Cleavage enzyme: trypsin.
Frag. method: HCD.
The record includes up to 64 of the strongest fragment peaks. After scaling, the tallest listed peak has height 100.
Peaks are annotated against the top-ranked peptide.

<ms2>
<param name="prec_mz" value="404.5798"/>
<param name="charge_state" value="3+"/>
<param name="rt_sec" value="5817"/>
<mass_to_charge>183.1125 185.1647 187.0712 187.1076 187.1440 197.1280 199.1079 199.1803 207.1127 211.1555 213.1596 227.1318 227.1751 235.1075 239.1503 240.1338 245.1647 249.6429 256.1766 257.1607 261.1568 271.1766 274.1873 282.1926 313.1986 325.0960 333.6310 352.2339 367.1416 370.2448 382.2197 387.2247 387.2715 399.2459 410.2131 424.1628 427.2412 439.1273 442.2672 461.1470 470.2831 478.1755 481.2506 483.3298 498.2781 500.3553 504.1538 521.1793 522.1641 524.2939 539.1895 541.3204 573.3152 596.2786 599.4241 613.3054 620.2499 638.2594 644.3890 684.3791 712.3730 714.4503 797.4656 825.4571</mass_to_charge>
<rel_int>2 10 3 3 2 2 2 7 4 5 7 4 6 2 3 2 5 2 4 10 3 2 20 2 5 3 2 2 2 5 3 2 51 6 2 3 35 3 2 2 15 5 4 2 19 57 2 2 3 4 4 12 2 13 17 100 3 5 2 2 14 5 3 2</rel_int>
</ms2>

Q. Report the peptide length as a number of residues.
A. Residues: 11.

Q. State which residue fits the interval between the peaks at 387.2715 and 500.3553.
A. The gap equals 113.0838 and corresponds to leucine or isoleucine (L/I), which has a residue mass of 113.0841.

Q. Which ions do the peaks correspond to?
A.
274.1873  y2 +VR
387.2715  y3 +L
500.3553  y4 +L
599.4241  y5 +V
714.4503  y6 +D
256.1766  b2 +RV
313.1986  b3 +G
427.2412  b4 +N
498.2781  b5 +A
249.6429  b5^2+
613.3054  b6 +D
712.3730  b7 +V
825.4571  b8 +L
257.1607  y2-NH3
370.2448  y3-NH3
483.3298  y4-NH3
239.1503  b2-NH3
410.2131  b4-NH3
481.2506  b5-NH3
596.2786  b6-NH3
399.2459  a4
470.2831  a5
684.3791  a7
797.4656  a8
185.1647  int(VL-CO)
187.0712  int(AD)
199.1803  int(LL-CO)
213.1596  int(VL)
227.1751  int(LL)

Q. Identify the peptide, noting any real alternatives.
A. RVGNADVLLVR, 0.99

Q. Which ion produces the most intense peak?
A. mz=613.3054; ion=b6; description=the first 6 residues (RVGNAD), charge 1+

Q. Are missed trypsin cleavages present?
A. 1: after R1.

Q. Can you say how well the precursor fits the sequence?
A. Expected m/z 404.5788; deviation +2.4 ppm.